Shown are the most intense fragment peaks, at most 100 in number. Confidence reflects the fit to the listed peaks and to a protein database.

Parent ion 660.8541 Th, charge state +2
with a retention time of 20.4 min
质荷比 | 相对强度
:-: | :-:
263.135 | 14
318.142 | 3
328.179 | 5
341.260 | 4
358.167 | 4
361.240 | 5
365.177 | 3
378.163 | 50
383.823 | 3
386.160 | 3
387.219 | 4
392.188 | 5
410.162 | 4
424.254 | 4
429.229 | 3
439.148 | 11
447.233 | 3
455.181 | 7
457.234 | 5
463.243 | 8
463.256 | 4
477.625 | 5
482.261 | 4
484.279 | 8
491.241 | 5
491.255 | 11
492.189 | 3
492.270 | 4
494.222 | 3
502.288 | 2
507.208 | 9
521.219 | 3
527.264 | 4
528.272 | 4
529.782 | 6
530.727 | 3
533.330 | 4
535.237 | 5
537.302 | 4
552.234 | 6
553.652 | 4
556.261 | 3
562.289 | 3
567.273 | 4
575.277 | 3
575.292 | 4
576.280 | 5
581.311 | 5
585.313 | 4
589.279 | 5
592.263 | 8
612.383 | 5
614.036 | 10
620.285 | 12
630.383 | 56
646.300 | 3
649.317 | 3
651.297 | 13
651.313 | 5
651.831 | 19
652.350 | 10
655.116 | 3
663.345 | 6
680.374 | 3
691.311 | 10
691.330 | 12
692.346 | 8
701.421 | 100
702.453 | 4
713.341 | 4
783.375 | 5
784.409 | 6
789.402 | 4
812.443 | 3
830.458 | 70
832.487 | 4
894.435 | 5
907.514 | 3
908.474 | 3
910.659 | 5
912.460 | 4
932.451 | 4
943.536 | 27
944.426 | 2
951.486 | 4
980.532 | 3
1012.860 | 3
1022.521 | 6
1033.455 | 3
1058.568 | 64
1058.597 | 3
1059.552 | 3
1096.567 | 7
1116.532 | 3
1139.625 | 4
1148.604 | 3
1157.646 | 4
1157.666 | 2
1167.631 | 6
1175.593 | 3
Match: YVDLEAPSSLVK
Estimated probability: 0.99
Modified residues: none
Formula: C60H97N13O20
Precursor error: -2.8 ppm
Explained intensity: 54%
Bond coverage: 7 of 11
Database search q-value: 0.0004
From protein: Small ribosomal subunit protein uS10 (DAPK24_038660, A0AAV5R9M2)
Protein positions: 85-96
Measured neutral mass: 1319.694 Da
Residues whose order the peaks leave open: S8-K12
Assigned peaks: 263.135 b(2), 378.163 b(3), 463.256 a(4), 491.255 b(4), 529.782 y(10)++, 533.330 y(5), 612.383 y(6)-H2O, 620.285 b(5), 630.383 y(6), 652.350 precursor-NH3++, 691.330 b(6), 701.421 y(7), 812.443 y(8)-H2O, 830.458 y(8), 943.536 y(9), 944.426 b(9)-H2O, 1058.568 y(10), 1139.625 y(11)-H2O, 1157.646 y(11)

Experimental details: Organisms in this study: Pichia kudriavzevii and Pichia kluyveri. The study examines the physiological strategies by which native Pichia yeasts antagonise the grey mould fungus Botrytis cinerea. Proteomes of Pichia kluyveri and Pichia kudriavzevii grown in mono-culture were profiled by label-free proteomics; only one run per species is deposited here. Tryptic peptides (200 ng) separated on nanoElute C18 column with 20-min gradient; timsTOF Pro 2, DDA-PASEF, m/z 100–1700, label-free; identification with PEAKS. The protease used was trypsin. Measurements were performed with timsTOF Pro as the instrument.